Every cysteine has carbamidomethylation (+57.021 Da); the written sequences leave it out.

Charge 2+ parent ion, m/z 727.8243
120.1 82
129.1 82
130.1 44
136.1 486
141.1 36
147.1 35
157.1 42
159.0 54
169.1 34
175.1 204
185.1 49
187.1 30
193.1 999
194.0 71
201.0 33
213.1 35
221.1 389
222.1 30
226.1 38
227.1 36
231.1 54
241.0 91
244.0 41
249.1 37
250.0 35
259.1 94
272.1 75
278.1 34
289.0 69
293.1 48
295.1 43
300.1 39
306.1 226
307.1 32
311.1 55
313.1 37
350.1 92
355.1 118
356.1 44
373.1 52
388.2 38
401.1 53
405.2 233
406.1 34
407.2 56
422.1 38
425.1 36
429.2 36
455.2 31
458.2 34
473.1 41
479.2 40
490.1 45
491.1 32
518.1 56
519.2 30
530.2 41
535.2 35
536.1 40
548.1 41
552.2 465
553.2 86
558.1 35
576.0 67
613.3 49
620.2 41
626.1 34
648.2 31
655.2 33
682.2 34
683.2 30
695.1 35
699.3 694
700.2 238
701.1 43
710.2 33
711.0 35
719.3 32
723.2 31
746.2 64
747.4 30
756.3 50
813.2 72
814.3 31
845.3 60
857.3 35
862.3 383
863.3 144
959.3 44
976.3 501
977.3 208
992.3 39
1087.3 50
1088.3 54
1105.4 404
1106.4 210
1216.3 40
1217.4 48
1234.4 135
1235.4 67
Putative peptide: GYEENYFFVMR 99%
Chemical formula: C68H91N15O19S | Error: +0.3 ppm | Backbone bonds with an ion: 9 of 10 | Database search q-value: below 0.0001 | Source protein: RNA polymerase II-associated factor 1 homolog (atms, Q9VN55) | Protein's organism: Drosophila melanogaster
Annotation:
  120.1 imm(F)
  136.1 imm(Y)
  157.1 y1-H2O
  175.1 y1
  193.1 a2
  221.1 b2
  289.0 y2-NH3
  306.1 y2
  350.1 b3
  388.2 y3-NH3
  405.2 y3
  406.1 y3+i
  479.2 b4
  535.2 y4-NH3
  552.2 y4
  576.0 b5-NH3
  682.2 y5-NH3
  699.3 y5
  700.2 y5+i
  756.3 b6
  862.3 y6
  863.3 y6+i
  976.3 y7
  977.3 y7+i
  1105.4 y8
  1106.4 y8+i
  1234.4 y9
  1235.4 y9+i

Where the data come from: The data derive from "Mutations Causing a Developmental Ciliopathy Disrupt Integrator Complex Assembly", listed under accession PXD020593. Species listed for the study: Drosophila melanogaster and Homo sapiens. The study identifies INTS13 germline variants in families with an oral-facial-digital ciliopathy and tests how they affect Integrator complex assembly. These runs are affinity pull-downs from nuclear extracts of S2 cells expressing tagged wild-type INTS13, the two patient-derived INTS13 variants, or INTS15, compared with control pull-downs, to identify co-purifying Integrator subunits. Recorded for this sample: strain: S2. Proteins were digested with trypsin. Acquisition instrument: Orbitrap Fusion. MS2 resolution: low (0.5 m/z tolerance).